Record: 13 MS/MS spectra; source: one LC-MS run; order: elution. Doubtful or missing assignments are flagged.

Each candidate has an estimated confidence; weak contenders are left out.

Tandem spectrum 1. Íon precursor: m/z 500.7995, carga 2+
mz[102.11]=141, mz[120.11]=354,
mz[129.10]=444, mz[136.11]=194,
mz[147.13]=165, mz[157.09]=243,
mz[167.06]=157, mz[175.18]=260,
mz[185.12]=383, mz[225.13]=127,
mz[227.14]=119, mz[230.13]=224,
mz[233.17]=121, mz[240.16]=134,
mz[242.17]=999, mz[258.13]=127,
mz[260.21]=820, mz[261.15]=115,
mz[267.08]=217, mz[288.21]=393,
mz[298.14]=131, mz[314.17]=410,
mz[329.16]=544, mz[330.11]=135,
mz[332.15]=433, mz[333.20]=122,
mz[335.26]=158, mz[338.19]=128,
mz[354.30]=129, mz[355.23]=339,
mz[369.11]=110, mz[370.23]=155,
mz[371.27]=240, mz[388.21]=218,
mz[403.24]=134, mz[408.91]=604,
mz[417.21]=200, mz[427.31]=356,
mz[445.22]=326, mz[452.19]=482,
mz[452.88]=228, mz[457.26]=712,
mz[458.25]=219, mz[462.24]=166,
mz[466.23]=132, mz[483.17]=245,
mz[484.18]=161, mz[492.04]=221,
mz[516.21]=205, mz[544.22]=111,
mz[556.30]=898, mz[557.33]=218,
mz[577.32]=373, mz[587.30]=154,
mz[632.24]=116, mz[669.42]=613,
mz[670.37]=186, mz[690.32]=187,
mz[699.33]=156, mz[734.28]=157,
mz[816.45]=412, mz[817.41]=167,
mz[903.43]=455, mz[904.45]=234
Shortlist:
1. PSFLVKPGR 99%
PTMs: none; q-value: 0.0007; Residues the ladder does not order: P7-G8
Identified fragments: 120.11 -> imm. F, 157.09 -> a2 or y1-H2O, 167.06 -> b2-H2O, 175.18 -> y1, 185.12 -> b2, 314.17 -> b3-H2O, 329.16 -> y3, 332.15 -> b3, 335.26 -> y6^2, 408.91 -> y7^2, 417.21 -> a4, 445.22 -> b4, 452.19 -> y8^2, 457.26 -> y4, 458.25 -> y4 isotope, 492.04 -> precursor-H2O^2, 544.22 -> b5, 556.30 -> y5, 557.33 -> y5 isotope, 669.42 -> y6, 670.37 -> y6 isotope, 816.45 -> y7, 817.41 -> y7 isotope, 903.43 -> y8, 904.45 -> y8 isotope

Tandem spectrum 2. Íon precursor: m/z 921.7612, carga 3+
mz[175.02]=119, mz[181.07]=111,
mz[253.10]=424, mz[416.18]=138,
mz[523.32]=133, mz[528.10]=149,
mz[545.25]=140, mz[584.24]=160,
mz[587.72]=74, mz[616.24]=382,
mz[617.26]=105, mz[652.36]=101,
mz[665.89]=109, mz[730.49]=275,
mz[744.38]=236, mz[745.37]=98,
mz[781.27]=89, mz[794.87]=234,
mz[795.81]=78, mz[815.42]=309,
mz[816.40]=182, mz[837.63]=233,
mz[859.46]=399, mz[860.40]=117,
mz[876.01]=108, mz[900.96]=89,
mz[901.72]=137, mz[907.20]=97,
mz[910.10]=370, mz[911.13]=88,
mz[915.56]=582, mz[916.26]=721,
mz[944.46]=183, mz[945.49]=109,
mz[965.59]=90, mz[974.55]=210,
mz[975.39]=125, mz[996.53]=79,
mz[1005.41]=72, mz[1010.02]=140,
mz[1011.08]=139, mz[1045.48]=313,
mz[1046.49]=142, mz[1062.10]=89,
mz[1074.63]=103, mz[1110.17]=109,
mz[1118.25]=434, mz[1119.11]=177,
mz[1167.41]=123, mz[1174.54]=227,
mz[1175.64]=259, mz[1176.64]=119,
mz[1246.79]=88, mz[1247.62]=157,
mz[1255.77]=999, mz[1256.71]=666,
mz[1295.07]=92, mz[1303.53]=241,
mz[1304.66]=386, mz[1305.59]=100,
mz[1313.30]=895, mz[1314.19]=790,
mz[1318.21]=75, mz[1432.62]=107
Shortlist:
1. HDC(cam)DLLREQYEEETEAKAELQR isolated at M+1 90%
PTMs: carbamidomethylation on C3; Residues the ladder does not order: R7-Q9, L20-Q21
Identified fragments: 175.02 -> y1, 253.10 -> b2, 416.18 -> y3, 523.32 -> y9^2, 528.10 -> b4, 545.25 -> y4, 584.24 -> b9^2, 587.72 -> y10^2, 616.24 -> y5, 617.26 -> y5 isotope, 652.36 -> y11^2, 665.89 -> b10^2, 730.49 -> b11^2, 744.38 -> y6, 745.37 -> y6 isotope, 794.87 -> b12^2, 815.42 -> y7, 816.40 -> y7 isotope, 837.63 -> y20^3, 859.46 -> b13^2, 876.01 -> y21^3, 900.96 -> b14-H2O^2, 910.10 -> b14^2, 915.56 -> precursor-H2O^3, 944.46 -> y8, 945.49 -> y8 isotope, 974.55 -> b15^2, 1005.41 -> y16^2, 1010.02 -> b16^2, 1045.48 -> y9, 1046.49 -> y9 isotope, 1118.25 -> y18^2, 1167.41 -> b9, 1174.54 -> y10, 1175.64 -> y19^2, 1255.77 -> y20^2, 1295.07 -> b21^2, 1303.53 -> y11, 1313.30 -> y21^2, 1432.62 -> y12

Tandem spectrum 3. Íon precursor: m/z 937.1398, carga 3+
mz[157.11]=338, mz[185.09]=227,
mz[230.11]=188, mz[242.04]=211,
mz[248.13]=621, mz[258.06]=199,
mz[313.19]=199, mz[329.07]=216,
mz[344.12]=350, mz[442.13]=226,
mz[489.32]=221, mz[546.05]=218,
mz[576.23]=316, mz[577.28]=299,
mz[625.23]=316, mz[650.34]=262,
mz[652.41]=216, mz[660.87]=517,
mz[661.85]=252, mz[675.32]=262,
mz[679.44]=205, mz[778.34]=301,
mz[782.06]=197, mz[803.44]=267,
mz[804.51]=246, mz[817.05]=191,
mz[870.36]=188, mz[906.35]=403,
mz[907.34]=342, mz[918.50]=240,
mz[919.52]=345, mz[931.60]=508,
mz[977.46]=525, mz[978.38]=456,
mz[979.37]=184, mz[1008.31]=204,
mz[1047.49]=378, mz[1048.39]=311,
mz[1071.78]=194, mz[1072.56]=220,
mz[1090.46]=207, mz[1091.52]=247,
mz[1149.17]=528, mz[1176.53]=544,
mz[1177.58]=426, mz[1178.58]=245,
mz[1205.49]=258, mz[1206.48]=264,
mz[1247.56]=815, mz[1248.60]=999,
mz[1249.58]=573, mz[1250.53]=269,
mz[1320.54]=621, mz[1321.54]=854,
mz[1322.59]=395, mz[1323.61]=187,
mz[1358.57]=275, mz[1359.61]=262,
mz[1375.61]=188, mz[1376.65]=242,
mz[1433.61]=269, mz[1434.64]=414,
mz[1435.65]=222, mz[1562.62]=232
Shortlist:
1. ALQEAHQQALDDLQAEEDKVNTLTK isolated at M+1 90%
PTMs: none; Residues the ladder does not order: A1-L2, A5-H6, N21-L23, T24-K25
Identified fragments: 157.11 -> a2, 185.09 -> b2, 230.11 -> y2-H2O, 248.13 -> y2, 313.19 -> b3, 344.12 -> y3-NH3, 442.13 -> b4, 489.32 -> b9^2, 546.05 -> b10^2, 576.23 -> y5, 650.34 -> b6, 660.87 -> b12^2, 675.32 -> y6, 679.44 -> y12-H2O^2, 778.34 -> b7, 803.44 -> y7, 817.05 -> b15^2, 906.35 -> b8, 918.50 -> y8, 977.46 -> b9, 1047.49 -> y9, 1048.39 -> y9 isotope, 1072.56 -> b10-H2O, 1090.46 -> b10, 1176.53 -> y10, 1177.58 -> y10 isotope, 1205.49 -> b11, 1247.56 -> y11, 1248.60 -> y22^2, 1320.54 -> b12, 1358.57 -> y12-NH3, 1359.61 -> y12-NH3 isotope, 1375.61 -> y12, 1433.61 -> b13

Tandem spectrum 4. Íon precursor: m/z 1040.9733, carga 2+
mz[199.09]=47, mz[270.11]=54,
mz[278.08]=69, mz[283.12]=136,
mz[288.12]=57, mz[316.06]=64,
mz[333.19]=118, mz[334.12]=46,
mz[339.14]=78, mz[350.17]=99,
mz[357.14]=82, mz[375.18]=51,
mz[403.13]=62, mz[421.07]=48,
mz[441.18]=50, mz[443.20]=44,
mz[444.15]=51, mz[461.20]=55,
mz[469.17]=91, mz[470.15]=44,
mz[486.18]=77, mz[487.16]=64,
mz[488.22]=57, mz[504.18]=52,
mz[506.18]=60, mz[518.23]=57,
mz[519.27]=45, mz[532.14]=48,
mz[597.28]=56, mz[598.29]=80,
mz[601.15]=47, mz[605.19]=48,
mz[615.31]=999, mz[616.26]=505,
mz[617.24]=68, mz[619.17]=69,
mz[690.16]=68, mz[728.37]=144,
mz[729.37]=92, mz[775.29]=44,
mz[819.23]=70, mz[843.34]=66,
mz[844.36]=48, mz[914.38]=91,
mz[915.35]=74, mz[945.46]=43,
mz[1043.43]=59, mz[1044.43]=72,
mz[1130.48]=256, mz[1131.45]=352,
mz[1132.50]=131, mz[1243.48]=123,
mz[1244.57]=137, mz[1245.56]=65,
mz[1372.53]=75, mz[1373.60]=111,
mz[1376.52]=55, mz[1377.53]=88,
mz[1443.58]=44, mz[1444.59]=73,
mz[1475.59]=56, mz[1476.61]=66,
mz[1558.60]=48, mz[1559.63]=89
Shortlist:
1. ESASFDAEISEADIPGQWK isolated at M+1 40%
Identified fragments: 199.09 -> b2-H2O, 270.11 -> b3-H2O, 288.12 -> b3, 316.06 -> y2-NH3, 333.19 -> y2, 357.14 -> b4-H2O, 375.18 -> b4, 443.20 -> y3-H2O, 444.15 -> y3-NH3, 461.20 -> y3, 504.18 -> b5-H2O, 518.23 -> y4, 597.28 -> y5-H2O, 598.29 -> y5-NH3, 615.31 -> y5, 616.26 -> y5 isotope, 619.17 -> b6-H2O, 690.16 -> b7-H2O, 728.37 -> y6, 819.23 -> b8-H2O, 843.34 -> y7, 914.38 -> y8, 1043.43 -> y9, 1130.48 -> y10, 1243.48 -> y11, 1372.53 -> y12, 1443.58 -> y13, 1558.60 -> y14

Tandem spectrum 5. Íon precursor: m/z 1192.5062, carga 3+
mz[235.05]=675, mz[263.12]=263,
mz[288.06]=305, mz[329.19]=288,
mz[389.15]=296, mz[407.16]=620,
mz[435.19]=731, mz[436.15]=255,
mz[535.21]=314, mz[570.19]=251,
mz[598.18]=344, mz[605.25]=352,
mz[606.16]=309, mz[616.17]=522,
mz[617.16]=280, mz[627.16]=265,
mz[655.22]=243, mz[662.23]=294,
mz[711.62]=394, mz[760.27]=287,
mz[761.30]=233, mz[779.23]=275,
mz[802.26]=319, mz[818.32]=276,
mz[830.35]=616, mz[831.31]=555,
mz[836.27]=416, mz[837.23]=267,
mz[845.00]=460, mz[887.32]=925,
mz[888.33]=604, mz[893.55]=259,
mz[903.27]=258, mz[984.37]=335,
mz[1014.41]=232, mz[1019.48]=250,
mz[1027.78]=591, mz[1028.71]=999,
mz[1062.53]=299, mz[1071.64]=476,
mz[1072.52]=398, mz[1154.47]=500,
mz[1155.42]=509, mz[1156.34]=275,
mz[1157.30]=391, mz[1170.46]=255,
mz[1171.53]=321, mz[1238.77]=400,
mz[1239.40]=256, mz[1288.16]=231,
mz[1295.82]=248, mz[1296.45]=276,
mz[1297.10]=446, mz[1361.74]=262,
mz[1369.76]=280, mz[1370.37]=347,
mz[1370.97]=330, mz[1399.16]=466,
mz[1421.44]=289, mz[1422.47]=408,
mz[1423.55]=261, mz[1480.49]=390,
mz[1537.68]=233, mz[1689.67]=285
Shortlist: no reliable match

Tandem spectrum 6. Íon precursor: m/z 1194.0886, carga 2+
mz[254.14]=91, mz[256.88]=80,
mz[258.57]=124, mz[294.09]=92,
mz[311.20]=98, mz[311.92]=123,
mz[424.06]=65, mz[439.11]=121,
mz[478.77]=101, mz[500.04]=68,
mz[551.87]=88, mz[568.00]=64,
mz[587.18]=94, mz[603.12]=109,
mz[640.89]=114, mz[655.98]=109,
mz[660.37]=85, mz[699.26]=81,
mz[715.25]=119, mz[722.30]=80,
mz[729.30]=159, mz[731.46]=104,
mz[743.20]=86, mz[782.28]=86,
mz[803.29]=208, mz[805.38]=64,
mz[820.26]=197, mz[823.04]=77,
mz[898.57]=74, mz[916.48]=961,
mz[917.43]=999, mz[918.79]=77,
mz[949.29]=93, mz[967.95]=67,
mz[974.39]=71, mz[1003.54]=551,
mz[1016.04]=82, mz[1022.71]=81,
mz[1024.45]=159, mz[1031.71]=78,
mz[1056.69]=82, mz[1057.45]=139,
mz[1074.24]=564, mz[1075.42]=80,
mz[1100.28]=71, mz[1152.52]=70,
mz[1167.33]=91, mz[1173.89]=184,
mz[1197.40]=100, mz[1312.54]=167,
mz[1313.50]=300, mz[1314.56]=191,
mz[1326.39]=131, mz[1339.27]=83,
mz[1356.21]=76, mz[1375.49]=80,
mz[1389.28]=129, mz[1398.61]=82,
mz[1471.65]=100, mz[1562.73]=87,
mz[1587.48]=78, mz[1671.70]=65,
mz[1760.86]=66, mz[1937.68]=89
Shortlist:
1. GLAEQ(deam)QAQFTPLADPPDIEFAK 30%
2. GLAEQQ(deam)AQFTPLADPPDIEFAK 5%
The doubt is over which residue is modified.
Identified fragments (top candidate): 500.04 -> b5, 699.26 -> b7, 722.30 -> y6, 898.57 -> y8-H2O, 916.48 -> y8, 974.39 -> b9, 1031.71 -> y9, 1057.45 -> b10-H2O, 1100.28 -> y20-H2O^2, 1312.54 -> y12, 1471.65 -> b14, 1671.70 -> y15-NH3

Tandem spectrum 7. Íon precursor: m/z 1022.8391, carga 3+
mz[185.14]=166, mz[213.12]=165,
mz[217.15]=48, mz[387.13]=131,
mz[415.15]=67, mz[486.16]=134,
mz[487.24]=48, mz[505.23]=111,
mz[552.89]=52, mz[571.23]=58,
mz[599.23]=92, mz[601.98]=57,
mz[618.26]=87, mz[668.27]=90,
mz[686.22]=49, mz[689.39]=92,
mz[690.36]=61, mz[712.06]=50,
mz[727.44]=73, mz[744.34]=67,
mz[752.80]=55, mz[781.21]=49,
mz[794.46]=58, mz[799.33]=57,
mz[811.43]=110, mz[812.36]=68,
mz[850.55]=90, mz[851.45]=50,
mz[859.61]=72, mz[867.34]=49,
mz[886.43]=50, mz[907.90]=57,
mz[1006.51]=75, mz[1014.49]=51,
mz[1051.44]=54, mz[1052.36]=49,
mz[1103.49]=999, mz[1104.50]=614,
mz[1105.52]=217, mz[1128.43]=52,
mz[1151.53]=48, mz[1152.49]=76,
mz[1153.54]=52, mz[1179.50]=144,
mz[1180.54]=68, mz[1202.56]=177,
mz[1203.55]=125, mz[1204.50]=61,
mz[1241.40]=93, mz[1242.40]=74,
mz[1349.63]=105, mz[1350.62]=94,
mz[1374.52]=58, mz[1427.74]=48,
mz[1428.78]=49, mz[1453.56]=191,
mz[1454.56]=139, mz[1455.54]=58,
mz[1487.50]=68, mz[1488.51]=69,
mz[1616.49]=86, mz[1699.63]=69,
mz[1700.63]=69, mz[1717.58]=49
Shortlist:
1. LVIDDVRPEDEGDYTFVPD(-h2o)GYALSLSAK 35%
Identified fragments: 185.14 -> a2, 213.12 -> b2, 505.23 -> y5, 601.98 -> y12^2, 618.26 -> y6, 689.39 -> y7, 727.44 -> b13^2, 794.46 -> b7-NH3, 811.43 -> b7, 812.36 -> b7 isotope, 850.55 -> b15-H2O^2, 859.61 -> b15^2, 1103.49 -> y11, 1104.50 -> y11 isotope, 1128.43 -> y21^2, 1152.49 -> b10, 1153.54 -> b10 isotope, 1202.56 -> y12, 1203.55 -> y12 isotope, 1349.63 -> y13, 1350.62 -> y13 isotope, 1427.74 -> y26^2, 1453.56 -> b13, 1454.56 -> b13 isotope, 1699.63 -> b15-H2O, 1700.63 -> b15-H2O isotope, 1717.58 -> b15

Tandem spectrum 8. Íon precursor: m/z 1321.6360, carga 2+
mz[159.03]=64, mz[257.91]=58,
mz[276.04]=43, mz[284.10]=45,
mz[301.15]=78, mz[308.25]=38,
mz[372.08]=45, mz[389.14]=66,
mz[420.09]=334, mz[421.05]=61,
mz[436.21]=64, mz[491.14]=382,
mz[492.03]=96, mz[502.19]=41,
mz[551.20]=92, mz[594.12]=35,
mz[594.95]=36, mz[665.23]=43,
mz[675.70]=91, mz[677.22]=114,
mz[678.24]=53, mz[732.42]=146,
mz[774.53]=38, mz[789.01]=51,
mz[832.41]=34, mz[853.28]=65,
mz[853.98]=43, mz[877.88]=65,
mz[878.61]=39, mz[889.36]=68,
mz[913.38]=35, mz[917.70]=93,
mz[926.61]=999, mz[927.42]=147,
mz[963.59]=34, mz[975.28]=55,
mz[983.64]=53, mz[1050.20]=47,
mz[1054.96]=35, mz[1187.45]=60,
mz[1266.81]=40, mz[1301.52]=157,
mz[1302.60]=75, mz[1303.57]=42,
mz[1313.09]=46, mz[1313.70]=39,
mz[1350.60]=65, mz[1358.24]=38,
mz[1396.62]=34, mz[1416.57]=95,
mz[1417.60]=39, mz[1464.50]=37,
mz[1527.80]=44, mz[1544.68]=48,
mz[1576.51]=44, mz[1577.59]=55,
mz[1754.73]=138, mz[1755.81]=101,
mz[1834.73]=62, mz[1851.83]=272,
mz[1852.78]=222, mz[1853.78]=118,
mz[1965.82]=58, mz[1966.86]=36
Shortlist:
1. C(pyrocam)YLAWNPPLQDGGANISHYIIEK 70%
Identified fragments: 159.03 -> imm. W, 276.04 -> y2, 372.08 -> y3-NH3, 389.14 -> y3, 420.09 -> b3, 421.05 -> b3 isotope, 491.14 -> b4, 492.03 -> b4 isotope, 502.19 -> y4, 665.23 -> y5, 677.22 -> b5, 678.24 -> b5 isotope, 877.88 -> y16^2, 889.36 -> y7, 926.61 -> y17^2, 983.64 -> y18^2, 1187.45 -> y10, 1301.52 -> y12, 1302.60 -> y12 isotope, 1416.57 -> y13, 1417.60 -> y13 isotope, 1544.68 -> y14, 1754.73 -> y16, 1755.81 -> y16 isotope, 1834.73 -> y17-NH3, 1851.83 -> y17, 1852.78 -> y17 isotope, 1965.82 -> y18, 1966.86 -> y18 isotope

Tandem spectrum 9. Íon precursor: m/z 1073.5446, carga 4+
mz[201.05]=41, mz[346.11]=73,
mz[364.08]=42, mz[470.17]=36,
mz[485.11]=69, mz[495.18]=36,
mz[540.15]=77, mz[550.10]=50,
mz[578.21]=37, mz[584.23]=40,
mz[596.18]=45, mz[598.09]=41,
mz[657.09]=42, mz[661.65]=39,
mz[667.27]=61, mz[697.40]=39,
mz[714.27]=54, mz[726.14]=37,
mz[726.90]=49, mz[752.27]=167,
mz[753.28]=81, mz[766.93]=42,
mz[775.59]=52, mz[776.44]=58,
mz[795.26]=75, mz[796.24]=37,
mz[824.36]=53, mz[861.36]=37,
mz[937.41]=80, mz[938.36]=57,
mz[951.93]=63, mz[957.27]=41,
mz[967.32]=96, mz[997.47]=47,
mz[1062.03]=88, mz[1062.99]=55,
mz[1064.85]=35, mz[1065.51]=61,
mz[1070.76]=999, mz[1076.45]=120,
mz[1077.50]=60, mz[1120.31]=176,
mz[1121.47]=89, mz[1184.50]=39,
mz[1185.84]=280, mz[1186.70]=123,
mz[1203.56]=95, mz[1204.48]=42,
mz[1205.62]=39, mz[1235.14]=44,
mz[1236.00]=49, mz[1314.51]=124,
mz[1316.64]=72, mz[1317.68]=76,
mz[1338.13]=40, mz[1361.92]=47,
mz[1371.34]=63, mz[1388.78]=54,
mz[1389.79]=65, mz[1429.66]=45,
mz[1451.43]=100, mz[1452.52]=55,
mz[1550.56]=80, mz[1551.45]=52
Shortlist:
1. VTYMTAQGDPEEEVIGTVMVPGSQNNLLLKPLLPDTEYK isolated at M+1 75%
Identified fragments: 201.05 -> b2, 346.11 -> b3-H2O, 364.08 -> b3, 495.18 -> b4, 540.15 -> y4, 578.21 -> b5-H2O, 596.18 -> b5, 667.27 -> b6, 752.27 -> y6, 753.28 -> y6 isotope, 795.26 -> b7, 796.24 -> b7 isotope, 967.32 -> b9, 1062.03 -> y19-NH3^2 or y19-H2O^2, 1070.76 -> y19^2, 1076.45 -> b20^2 or y29^3, 1120.31 -> y20^2, 1185.84 -> y21^2, 1203.56 -> y10, 1204.48 -> y10 isotope, 1235.14 -> y22^2, 1314.51 -> y24^2, 1316.64 -> y11, 1317.68 -> b25^2, 1429.66 -> y12, 1451.43 -> b13, 1452.52 -> b13 isotope, 1550.56 -> b14, 1551.45 -> b14 isotope

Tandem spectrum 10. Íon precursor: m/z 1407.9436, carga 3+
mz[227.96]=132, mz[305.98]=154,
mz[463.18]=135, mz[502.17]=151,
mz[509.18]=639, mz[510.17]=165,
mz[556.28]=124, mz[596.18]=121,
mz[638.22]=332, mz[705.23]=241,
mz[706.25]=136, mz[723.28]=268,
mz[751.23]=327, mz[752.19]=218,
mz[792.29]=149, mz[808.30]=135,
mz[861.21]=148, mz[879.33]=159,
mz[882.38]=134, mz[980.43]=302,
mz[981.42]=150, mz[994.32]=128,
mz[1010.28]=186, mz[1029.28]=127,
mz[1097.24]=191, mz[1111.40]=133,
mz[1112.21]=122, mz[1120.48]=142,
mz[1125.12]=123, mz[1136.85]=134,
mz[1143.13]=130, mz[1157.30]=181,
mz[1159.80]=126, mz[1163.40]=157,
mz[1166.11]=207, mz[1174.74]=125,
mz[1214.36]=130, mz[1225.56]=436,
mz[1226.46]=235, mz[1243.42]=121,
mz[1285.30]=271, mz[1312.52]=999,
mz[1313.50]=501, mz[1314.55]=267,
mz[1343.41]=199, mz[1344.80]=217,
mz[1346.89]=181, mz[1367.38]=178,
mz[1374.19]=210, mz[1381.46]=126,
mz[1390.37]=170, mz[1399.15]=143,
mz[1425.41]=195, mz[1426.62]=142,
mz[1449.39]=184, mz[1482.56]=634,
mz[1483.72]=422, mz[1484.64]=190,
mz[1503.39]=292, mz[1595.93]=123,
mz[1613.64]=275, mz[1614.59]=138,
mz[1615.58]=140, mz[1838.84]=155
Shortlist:
1. FASMSAQSMSSM(ox)QESFVEMSSSSFMGISNMTQLESSTSK isolated at M+1 35%
2. FASMSAQSMSSMQESFVEM(ox)SSSSFMGISNMTQLESSTSK isolated at M+1 30%
3. FASMSAQSM(ox)SSMQESFVEMSSSSFMGISNMTQLESSTSK isolated at M+1 15%
4. FASMSAQSMSSMQESFVEM(ox)SSSSFMGISN(deam)MTQLESSTSK 5%
Identified fragments (top candidate): 305.98 -> b3, 509.18 -> y5, 510.17 -> y5 isotope, 556.28 -> y10^2, 638.22 -> y6, 705.23 -> b7-H2O, 723.28 -> b7, 751.23 -> y7, 792.29 -> b8-H2O, 879.33 -> y8, 980.43 -> y9, 981.42 -> y9 isotope, 1010.28 -> b10-H2O, 1111.40 -> y10, 1120.48 -> y21^2, 1225.56 -> y11, 1226.46 -> y11 isotope, 1312.52 -> y12, 1313.50 -> y12 isotope, 1390.37 -> b13, 1482.56 -> y14, 1483.72 -> y14 isotope, 1613.64 -> y15, 1614.59 -> y15 isotope

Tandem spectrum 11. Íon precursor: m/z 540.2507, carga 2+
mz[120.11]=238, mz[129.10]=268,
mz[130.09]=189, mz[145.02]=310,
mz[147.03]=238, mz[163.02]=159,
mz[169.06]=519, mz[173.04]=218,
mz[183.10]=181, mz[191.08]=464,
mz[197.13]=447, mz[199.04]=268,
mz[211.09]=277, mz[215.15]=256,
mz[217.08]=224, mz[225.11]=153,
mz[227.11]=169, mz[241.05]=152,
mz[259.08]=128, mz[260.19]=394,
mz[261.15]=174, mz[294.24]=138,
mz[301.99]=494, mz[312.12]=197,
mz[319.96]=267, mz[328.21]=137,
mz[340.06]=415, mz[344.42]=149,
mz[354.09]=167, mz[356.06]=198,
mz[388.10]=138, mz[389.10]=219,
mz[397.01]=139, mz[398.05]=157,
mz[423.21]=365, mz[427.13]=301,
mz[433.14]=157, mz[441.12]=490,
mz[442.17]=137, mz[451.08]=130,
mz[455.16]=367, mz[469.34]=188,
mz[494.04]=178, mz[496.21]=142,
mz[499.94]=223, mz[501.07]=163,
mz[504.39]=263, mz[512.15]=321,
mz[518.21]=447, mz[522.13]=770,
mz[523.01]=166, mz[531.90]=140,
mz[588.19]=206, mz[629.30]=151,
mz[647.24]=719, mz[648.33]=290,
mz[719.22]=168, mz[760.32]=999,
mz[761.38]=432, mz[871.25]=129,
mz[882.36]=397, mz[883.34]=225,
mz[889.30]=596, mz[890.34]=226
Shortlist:
1. CSELEEELK 99%
PTMs: none; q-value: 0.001; Residues the ladder does not order: C1-S2
Identified fragments: 129.10 -> y1-H2O, 147.03 -> y1, 163.02 -> a2, 173.04 -> b2-H2O, 191.08 -> b2, 260.19 -> y2, 301.99 -> b3-H2O, 319.96 -> b3, 389.10 -> y3, 433.14 -> b4, 518.21 -> y4, 647.24 -> y5, 648.33 -> y5 isotope, 760.32 -> y6, 761.38 -> y6 isotope, 889.30 -> y7, 890.34 -> y7 isotope

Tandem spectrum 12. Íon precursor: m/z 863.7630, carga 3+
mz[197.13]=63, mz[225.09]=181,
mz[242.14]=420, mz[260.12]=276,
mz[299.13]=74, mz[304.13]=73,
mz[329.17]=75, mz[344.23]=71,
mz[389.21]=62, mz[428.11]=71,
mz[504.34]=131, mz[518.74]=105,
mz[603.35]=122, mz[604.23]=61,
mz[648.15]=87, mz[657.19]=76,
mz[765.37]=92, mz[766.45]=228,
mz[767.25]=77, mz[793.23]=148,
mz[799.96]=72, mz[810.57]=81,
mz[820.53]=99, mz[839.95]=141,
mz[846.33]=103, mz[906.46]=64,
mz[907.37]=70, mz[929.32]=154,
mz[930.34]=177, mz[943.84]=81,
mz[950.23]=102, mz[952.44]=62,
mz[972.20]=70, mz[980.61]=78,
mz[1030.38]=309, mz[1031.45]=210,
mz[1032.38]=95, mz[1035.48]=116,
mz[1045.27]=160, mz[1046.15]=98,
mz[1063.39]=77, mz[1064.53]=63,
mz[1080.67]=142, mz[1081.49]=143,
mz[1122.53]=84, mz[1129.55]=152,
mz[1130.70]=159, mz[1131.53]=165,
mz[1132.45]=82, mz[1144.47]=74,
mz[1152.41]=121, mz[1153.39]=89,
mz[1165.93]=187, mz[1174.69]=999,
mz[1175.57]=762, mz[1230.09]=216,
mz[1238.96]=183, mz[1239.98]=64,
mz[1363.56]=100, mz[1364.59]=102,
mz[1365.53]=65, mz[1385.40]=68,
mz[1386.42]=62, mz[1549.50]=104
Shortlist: no peptide assigned

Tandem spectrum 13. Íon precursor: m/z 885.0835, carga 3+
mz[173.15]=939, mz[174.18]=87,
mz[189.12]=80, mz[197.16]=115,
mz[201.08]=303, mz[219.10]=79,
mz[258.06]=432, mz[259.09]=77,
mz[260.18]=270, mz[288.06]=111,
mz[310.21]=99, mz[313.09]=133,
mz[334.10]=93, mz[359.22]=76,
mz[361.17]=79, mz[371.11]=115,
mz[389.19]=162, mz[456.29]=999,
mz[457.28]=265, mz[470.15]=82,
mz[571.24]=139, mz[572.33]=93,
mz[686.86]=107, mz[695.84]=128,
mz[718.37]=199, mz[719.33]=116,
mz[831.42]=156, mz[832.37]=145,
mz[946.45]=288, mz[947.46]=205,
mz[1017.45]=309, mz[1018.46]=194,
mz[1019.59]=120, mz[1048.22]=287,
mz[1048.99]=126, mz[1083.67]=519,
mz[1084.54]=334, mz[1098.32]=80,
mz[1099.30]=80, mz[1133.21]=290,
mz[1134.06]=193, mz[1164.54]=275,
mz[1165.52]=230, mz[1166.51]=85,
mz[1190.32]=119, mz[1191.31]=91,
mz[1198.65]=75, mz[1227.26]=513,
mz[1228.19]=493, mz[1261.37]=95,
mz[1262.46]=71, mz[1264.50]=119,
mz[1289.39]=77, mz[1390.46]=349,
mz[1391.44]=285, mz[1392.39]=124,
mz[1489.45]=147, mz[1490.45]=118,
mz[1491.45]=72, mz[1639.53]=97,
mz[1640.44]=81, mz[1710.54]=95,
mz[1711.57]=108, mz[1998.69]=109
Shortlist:
1. TVGMVAGDEESYEVFADLFDPVIK with a sodium ion in place of a proton (+21.982 Da) (unlocalised) 90%
Identified fragments: 173.15 -> a2, 201.08 -> b2, 258.06 -> b3, 260.18 -> y2, 359.22 -> y3, 361.17 -> a4, 371.11 -> b4-H2O, 389.19 -> b4, 456.29 -> y4, 457.28 -> y4 isotope, 470.15 -> b5-H2O, 571.24 -> y5, 686.86 -> b13-H2O^2, 695.84 -> b13^2, 718.37 -> y6, 719.33 -> y6 isotope, 831.42 -> y7, 946.45 -> y8, 947.46 -> y8 isotope, 1017.45 -> y9, 1018.46 -> y9 isotope, 1048.22 -> y18^2, 1083.67 -> y19^2, 1098.32 -> b11, 1133.21 -> y20^2, 1164.54 -> y10, 1165.52 -> y10 isotope, 1198.65 -> y21^2, 1227.26 -> y22^2, 1261.37 -> b12, 1262.46 -> b12 isotope, 1390.46 -> b13, 1391.44 -> b13 isotope, 1489.45 -> b14, 1490.45 -> b14 isotope

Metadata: The sample was prepared from Homo sapiens. Sample conditions: material: skeletal muscle biopsy; clinical group: healthy (no neuromuscular disorder); extract: whole tissue protein lysate, tryptic digest. The digest was prepared with trypsin. Instrument = Orbitrap Fusion Lumos; fragmentation = HCD. Fragment tolerance: 0.5 m/z.